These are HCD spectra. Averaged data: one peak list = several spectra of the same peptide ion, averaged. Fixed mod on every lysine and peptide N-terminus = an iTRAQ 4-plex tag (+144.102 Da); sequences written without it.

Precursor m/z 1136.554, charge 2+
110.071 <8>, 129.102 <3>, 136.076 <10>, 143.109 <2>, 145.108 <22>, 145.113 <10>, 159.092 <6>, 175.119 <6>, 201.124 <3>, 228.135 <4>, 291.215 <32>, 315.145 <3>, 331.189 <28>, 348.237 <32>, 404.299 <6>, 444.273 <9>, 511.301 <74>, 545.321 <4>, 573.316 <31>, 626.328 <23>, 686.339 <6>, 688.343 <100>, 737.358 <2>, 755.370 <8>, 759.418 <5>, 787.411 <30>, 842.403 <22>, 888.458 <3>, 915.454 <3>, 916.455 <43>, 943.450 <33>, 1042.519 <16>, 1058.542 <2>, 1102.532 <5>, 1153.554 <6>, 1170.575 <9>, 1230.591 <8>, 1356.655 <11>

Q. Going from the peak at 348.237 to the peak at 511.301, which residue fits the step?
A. The gap amounts to 163.064; the matching residue is tyrosine (Y) at residue mass 163.063.

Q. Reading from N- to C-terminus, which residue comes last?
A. Lysine, symbol K.

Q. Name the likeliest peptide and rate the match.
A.
* WLEDVEWQVTSEDYGK | 99%

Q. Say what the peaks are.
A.
m/z 291.215: y1+
m/z 348.237: y2+
m/z 511.301: y3+
m/z 626.328: y4+
m/z 755.370: y5+
m/z 842.403: y6+
m/z 943.450: y7+
m/z 1042.519: y8+
m/z 1170.575: y9+
m/z 1356.655: y10+
m/z 331.189: b1+
m/z 444.273: b2+
m/z 573.316: b3+
m/z 688.343: b4+
m/z 787.411: b5+
m/z 916.455: b6+
m/z 1102.532: b7+
m/z 1230.591: b8+
m/z 737.358: y5-H2O+
m/z 1153.554: y9-NH3+
m/z 545.321: a3+
m/z 759.418: a5+
m/z 888.458: a6+
m/z 201.124: int(VT)
m/z 228.135: int(QV)
m/z 315.145: int(WQ)
m/z 136.076: imm. Y
m/z 159.092: imm. W
m/z 145.108: whole tag